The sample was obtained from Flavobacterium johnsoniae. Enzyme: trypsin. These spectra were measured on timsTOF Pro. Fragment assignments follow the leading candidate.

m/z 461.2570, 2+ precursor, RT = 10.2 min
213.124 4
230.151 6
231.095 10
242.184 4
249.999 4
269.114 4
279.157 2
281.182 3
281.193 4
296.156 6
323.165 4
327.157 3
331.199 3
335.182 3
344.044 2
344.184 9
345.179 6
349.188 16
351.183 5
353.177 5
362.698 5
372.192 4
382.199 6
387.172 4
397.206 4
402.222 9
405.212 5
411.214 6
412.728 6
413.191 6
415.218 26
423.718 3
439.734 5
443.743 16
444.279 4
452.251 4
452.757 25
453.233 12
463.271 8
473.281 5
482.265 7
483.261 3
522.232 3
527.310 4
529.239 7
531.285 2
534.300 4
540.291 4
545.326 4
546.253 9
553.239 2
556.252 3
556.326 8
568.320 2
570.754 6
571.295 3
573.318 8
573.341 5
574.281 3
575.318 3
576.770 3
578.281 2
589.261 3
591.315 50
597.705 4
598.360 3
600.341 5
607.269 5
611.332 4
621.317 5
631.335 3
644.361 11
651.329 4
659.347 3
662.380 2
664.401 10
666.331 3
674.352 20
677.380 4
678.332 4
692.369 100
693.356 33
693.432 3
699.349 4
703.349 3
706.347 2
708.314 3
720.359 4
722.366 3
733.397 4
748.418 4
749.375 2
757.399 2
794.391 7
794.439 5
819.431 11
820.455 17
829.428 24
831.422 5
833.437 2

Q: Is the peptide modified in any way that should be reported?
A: None to report.

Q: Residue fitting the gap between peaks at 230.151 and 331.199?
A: The gap amounts to 101.048; the matching residue is threonine (T) at residue mass 101.048.

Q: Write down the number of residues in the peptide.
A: The peptide is 8 residues long.

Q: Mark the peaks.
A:
349.188,y3 +AMK
591.315,y5 +EI
692.369,y6 +T
820.455,y7 +K
230.151,b2 +TK
331.199,b3 +T
573.318,b5 +EI
644.361,b6 +A
574.281,y5-NH3
674.352,y6-H2O
402.222,y7-NH3++
213.124,b2-NH3
757.399,b7-H2O
545.326,a5
452.251,precursor-H2O++
415.218,TEIA internal

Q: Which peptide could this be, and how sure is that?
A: TKTEIAMK
Posterior probability: 0.98

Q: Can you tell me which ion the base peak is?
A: m/z 692.369 is assigned as y6, that is, the last 6 residues (TEIAMK), charge 1+.

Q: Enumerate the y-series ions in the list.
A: y3, y5, y6 and y7.

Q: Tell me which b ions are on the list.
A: b2, b3, b5 and b6.

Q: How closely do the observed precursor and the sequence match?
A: m/z (calc) = 461.2573; error = -0.7 ppm.